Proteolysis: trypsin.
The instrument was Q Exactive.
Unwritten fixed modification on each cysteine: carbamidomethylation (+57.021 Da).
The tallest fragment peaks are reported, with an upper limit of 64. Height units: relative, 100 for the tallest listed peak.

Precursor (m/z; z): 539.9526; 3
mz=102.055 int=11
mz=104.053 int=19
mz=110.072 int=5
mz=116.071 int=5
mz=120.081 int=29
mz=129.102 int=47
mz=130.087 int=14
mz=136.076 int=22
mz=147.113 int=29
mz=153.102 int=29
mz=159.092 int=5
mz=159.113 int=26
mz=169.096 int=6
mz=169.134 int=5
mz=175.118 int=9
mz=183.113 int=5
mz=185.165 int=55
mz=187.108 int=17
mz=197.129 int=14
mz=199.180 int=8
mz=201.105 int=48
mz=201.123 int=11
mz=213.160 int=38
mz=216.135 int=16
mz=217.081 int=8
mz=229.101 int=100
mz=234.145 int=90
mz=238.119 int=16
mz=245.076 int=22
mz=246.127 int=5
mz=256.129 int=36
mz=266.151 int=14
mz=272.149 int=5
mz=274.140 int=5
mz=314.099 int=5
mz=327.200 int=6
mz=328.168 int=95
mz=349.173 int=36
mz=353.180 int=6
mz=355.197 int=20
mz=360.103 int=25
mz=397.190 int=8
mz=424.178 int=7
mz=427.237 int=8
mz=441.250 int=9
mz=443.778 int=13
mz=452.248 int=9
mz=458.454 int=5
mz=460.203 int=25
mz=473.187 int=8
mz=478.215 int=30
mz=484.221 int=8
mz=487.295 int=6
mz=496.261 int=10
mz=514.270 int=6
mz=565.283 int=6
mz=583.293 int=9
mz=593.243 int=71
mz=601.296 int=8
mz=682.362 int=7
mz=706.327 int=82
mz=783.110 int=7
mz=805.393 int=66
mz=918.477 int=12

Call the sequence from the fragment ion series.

Precursor neutral mass is 1616.836 Da (m/z 539.9526, charge state 3+).

From the C-terminus, the y series, with water plus one proton (19.018) as its origin:
y1 147.113: +128.095 = K
y2 234.145: +87.032 = S
y3 349.173: +115.028 = D
y4 478.215: +129.042 = E
y5 593.243: +115.028 = D
y6 706.327: +113.084 = L/I
y7 805.393: +99.066 = V
y8 918.477: +113.084 = L/I
Spacing between the final y ion and MH+: 699.37 = an open gap

Series: b; read from: N-terminus; start: a proton (1.007):
b2 187.108: +186.101 = a gap consistent with S + V
b3 274.140: +87.032 = S
b? 601.296: +327.156 = an open gap

b 601.296 plus y 918.477 differs from the neutral mass plus two protons by 99.08 = V

Combined: (186.101 Da)S(327.156 Da)VLVLDEDSK. These steps give only the mass of each gap. L = Leu or Ile.

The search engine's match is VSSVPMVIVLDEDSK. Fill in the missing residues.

186.101 Da is VS, whose residues add up to 186.100.
327.156 Da is VPM, whose residues add up to 327.162.
Total: 1616.833 Da calculated, 1616.836 Da from the precursor.

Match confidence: 0.99
Peak assignments: {"immonium E": 102.055, "immonium M": 104.053, "y_1-H2O": 129.102, "y_1-NH3": 130.087, "y_1": 147.113, "a_2": 159.113, "b_2-H2O": 169.096, "int(VP-CO)": 169.134, "int(VI-CO)": 185.165, "b_2": 187.108, "int(VP)": 197.129, "int(PM-CO)": 201.105, "int(VI)": 213.160, "y_2-H2O": 216.135, "int(DE-CO)": 217.081, "int(PM)": 229.101, "y_2": 234.145, "int(DE)": 245.076, "b_3-H2O": 256.129, "b_3": 274.140, "int(VPM)": 328.168, "y_3": 349.173, "b_4-H2O": 355.197, "int(DED)": 360.103, "int(VPMV)": 427.237, "int(PMVI)": 441.250, "b_5-H2O": 452.248, "y_4-H2O": 460.203, "int(LDED)": 473.187, "y_4": 478.215, "b_6-H2O": 583.293, "y_5": 593.243, "b_6": 601.296, "b_7-H2O": 682.362, "y_6": 706.327, "y_7": 805.393, "y_8": 918.477}